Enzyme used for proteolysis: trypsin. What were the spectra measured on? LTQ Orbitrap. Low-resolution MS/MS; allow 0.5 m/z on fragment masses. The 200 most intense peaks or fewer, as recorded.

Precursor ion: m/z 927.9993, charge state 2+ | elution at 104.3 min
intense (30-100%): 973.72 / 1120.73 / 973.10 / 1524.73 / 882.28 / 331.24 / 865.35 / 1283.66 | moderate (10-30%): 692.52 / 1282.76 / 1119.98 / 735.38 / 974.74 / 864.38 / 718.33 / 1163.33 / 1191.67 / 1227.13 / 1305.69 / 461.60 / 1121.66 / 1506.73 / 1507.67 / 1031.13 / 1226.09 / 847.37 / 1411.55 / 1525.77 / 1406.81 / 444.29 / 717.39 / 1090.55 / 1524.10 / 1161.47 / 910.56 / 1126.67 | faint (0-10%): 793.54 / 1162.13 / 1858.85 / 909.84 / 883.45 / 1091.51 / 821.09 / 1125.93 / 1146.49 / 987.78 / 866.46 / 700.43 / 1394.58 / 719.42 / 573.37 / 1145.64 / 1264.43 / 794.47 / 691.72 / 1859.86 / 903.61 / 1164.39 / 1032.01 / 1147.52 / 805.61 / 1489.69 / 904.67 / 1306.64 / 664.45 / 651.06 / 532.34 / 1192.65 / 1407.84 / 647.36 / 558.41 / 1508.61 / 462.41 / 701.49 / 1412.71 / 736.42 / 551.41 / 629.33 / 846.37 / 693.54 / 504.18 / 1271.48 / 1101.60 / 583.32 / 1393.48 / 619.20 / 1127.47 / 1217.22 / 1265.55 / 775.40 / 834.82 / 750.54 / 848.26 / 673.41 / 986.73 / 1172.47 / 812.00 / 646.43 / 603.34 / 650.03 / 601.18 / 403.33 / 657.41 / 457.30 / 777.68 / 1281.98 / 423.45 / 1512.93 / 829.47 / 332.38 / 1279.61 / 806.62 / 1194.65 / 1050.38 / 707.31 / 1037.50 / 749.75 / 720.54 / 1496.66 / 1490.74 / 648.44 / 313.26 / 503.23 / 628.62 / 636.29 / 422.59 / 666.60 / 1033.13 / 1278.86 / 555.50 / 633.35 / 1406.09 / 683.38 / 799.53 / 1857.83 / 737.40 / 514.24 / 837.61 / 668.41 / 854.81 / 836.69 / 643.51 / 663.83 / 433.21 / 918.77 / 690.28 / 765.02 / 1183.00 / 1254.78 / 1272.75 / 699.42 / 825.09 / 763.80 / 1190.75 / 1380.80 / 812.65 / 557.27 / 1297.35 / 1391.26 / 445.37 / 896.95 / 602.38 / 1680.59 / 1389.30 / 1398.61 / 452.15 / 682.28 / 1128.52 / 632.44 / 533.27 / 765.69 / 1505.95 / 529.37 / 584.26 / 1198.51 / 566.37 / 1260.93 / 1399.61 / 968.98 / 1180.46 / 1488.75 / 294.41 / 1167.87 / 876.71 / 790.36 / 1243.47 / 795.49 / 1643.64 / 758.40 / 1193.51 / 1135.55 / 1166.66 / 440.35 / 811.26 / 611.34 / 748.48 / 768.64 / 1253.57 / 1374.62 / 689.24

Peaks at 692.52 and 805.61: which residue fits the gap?
Gap: 113.09 | Match: leucine or isoleucine (L/I) | Residue mass: 113.08

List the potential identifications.
  VDSFTNAFPAILEIPSK(+6.02)	secure, 99%

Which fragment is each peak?
692.52: y6 | 805.61: y7 | 973.72: y9 | 1120.73: y10 | 1191.67: y11 | 1305.69: y12 | 1406.81: y13 | 664.45: b6 | 735.38: b7 | 882.28: b8 | 1050.38: b10 | 1163.33: b11 | 532.34: b5-H2O | 646.43: b6-H2O | 647.36: b6-NH3 | 717.39: b7-H2O | 718.33: b7-NH3 | 864.38: b8-H2O | 865.35: b8-NH3 | 1145.64: b11-H2O | 1146.49: b11-NH3 | 707.31: a7 | 533.27: b5-H2O 13C | 648.44: b6-NH3 13C | 693.54: y6 13C | 719.42: b7-NH3 13C | 736.42: b7 13C | 806.62: y7 13C | 866.46: b8-NH3 13C | 883.45: b8 13C | 974.74: y9 13C | 1121.66: y10 13C | 1147.52: b11-NH3 13C | 1164.39: b11 13C | 1192.65: y11 13C | 1306.64: y12 13C | 1407.84: y13 13C

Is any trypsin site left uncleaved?
Missed sites: 0.